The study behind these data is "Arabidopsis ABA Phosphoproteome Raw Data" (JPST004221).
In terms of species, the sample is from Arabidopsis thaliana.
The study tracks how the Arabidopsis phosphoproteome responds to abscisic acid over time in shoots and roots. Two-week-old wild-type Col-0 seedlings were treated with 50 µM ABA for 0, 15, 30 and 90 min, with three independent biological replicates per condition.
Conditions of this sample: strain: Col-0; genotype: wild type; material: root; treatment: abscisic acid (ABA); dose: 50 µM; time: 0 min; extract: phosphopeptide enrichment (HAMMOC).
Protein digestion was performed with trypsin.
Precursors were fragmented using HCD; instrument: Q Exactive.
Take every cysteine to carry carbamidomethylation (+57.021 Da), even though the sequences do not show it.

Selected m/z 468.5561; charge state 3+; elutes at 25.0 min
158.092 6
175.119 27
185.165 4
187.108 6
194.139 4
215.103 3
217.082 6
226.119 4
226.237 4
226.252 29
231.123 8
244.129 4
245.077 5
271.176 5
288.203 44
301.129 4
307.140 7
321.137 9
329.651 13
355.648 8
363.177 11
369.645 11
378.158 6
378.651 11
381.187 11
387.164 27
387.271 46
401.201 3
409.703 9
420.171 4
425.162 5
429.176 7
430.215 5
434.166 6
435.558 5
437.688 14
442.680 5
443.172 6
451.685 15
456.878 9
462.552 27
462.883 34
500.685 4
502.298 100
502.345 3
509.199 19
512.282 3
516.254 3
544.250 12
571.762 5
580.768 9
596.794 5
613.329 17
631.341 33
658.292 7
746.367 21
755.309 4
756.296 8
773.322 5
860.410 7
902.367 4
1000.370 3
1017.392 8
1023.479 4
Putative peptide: DKHYNDEDVIR
Conf.: 99%
Mods: none
Elemental formula: C59H90N18O22
Calculated monoisotopic mass: 1402.6477 Da
Intensity explained: 81%
Peak assignments: y4 = 502.298, y3 = 387.271, y2 = 288.203, precursor-NH3 3+ = 462.883, y5 = 631.341, y1 = 175.119, precursor-H2O 3+ = 462.552, b6 2+ = 387.164, y6 = 746.367, b8 2+ = 509.199, y5-H2O = 613.329, b7 2+ = 451.685, b5 2+ = 329.651, b4 = 544.250, b3-H2O = 363.177, b6-NH3 2+ = 378.651, b3 = 381.187, y9 2+ = 580.768, b5-NH3 2+ = 321.137, b6-NH3 = 756.296, b8 = 1017.392, b5 = 658.292, y7 = 860.410, b7-NH3 2+ = 443.172, y1-NH3 = 158.092, int DV-CO = 187.108, int DE-CO = 217.082, b6-H2O 2+ = 378.158, y10 3+ = 430.215, b6 = 773.322, int DE = 245.077, b7-H2O 2+ = 442.680, y2-NH3 = 271.176, y9-H2O 2+ = 571.762, b2-H2O = 226.119, int HY = 301.129, b8-NH3 2+ = 500.685, b2 = 244.129, b6-H2O = 755.309, b7 = 902.367, y8 = 1023.479, y3 2+ = 194.139, b8-NH3 = 1000.370, a4 = 516.254, int DV = 215.103